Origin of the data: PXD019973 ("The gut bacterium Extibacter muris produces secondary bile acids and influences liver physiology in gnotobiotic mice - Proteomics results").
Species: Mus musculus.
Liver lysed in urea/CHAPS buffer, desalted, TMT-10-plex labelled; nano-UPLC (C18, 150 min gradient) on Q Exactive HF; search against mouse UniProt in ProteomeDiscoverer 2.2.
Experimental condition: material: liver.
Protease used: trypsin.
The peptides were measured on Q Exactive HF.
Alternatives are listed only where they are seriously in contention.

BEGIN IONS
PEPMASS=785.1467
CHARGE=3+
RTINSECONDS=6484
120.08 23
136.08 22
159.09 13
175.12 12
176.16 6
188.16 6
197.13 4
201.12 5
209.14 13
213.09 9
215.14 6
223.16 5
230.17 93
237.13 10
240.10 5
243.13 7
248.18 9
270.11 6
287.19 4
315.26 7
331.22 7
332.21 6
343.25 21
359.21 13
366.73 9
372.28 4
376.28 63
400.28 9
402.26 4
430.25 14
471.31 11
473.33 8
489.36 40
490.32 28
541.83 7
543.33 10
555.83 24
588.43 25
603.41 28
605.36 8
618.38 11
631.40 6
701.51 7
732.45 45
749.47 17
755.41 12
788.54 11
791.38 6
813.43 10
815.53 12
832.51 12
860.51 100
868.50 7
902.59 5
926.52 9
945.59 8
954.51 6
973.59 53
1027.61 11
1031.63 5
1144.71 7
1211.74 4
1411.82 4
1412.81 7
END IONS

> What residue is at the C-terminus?
K (lysine).

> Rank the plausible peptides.
[+229.1629]-LFLEQIHVLENSLVLK[+229.1629]
Confidence: 0.99

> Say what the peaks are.
376.28  y1
489.36  y2
588.43  y3
701.51  y4
788.54  y5
902.59  y6
1031.63  y7
1144.71  y8
343.25  b1
490.32  b2
603.41  b3
732.45  b4
860.51  b5
973.59  b6
555.83  b7 2+
605.36  b8 2+
315.26  a1
832.51  a5
945.59  a6
201.12  internal SL
209.14  internal HV-CO
215.14  internal LE-CO
237.13  internal HV
243.13  internal LE
120.08  imm. F
230.17  intact tag